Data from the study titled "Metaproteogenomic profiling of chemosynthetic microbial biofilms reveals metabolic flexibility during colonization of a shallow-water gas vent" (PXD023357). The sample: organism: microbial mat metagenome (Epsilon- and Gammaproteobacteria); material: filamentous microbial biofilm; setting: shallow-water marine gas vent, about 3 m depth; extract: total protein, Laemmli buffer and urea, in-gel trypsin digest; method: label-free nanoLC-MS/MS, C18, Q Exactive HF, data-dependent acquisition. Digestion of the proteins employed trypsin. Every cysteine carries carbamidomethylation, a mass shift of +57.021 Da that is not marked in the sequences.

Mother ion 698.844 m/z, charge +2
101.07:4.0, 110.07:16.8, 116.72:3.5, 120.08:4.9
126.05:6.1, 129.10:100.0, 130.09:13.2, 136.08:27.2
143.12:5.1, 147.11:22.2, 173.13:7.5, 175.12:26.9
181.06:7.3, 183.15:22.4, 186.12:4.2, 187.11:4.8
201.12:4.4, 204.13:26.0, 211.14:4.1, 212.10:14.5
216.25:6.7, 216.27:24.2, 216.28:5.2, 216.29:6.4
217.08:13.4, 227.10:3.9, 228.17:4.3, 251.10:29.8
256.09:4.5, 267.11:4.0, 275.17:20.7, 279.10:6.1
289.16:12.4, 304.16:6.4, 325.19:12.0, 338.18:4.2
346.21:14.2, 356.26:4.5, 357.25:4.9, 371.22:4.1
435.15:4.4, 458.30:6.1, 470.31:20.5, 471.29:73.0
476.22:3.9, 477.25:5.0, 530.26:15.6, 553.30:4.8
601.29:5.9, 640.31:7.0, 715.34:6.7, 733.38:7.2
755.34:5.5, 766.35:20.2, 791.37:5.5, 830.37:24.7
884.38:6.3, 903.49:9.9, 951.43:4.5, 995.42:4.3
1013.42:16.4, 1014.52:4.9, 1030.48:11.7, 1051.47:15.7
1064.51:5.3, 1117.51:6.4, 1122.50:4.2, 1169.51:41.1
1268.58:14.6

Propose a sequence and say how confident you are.
KVGVEEDFM(ox)AAGK (confidence 0.99)

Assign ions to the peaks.
120.08 is immonium F, 129.10 is y1-18, 130.09 is y1-17, 147.11 is y1, 186.12 is y2-18, 187.11 is y2-17, 204.13 is y2, 211.14 is b2-17, 228.17 is b2, 275.17 is y3, 346.21 is y4, 476.22 is y5-17, 640.31 is y6, 755.34 is y7, 884.38 is y8, 995.42 is y9-18, 1013.42 is y9, 1051.47 is b9, 1169.51 is y11, 1268.58 is y12

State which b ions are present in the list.
b2 and b9.

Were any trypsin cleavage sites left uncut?
The count is 1, after K1.